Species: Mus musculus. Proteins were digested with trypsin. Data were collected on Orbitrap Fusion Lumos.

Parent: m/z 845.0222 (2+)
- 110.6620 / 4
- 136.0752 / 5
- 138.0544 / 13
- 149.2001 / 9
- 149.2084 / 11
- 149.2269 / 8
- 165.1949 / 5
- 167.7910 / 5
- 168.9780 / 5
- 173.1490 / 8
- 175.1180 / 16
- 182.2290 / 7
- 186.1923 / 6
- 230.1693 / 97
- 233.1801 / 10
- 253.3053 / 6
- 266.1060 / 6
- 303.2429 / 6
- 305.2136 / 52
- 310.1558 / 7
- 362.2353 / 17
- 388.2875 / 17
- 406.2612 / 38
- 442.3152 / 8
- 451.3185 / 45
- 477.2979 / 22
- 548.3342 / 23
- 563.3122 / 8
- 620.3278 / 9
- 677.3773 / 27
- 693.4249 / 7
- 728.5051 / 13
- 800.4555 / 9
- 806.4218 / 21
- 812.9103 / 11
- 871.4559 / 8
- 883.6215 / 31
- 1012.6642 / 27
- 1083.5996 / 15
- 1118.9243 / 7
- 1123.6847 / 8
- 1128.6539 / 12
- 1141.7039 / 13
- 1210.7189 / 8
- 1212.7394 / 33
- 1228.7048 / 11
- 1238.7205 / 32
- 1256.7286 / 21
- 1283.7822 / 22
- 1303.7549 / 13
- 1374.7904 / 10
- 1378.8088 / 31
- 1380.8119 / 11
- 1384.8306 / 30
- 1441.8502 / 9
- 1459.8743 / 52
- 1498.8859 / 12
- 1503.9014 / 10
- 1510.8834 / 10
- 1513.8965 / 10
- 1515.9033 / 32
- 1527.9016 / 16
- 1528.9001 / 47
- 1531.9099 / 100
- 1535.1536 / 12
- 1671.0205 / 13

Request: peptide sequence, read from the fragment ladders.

Charge 2+ and m/z 845.0222 put the neutral mass of the precursor at 1688.030 Da.

y series (read from the C-terminus; start 19.018, water plus a proton):
y1 451.3185: +432.3007 = K(+304.21)
y2 883.6215: +432.3030 = K(+304.21)
y3 1012.6642: +129.0427 = E
y4 1141.7039: +129.0397 = E
y5 1212.7394: +71.0355 = A
y6 1283.7822: +71.0428 = A
Taking the last y ion from MH+ leaves 405.25 = T with the terminal +304.21

Starting from a proton (1.007), the b series reads from the N-terminus:
b1 406.2612: +405.2539 = T with the terminal +304.21
b2 477.2979: +71.0367 = A
b3 548.3342: +71.0363 = A
b4 677.3773: +129.0431 = E
b5 806.4218: +129.0445 = E
b6 1238.7205: +432.2987 = K(+304.21)
From the final b ion to the whole peptide (MH+ minus water): 432.31 = K(+304.21)

The peptide assignment is (tmtpro)-TAAEEK(tmtpro)K(tmtpro), for which the calculated mass is 1688.029 Da.

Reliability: confident, 99%
Fragment matches: 451.3185 y(1), 883.6215 y(2), 1012.6642 y(3), 1141.7039 y(4), 1212.7394 y(5), 1283.7822 y(6), 406.2612 b(1), 477.2979 b(2), 548.3342 b(3), 677.3773 b(4), 806.4218 b(5), 1238.7205 b(6), 1123.6847 y(4)-H2O, 1210.7189 a(6), 305.2136 whole tag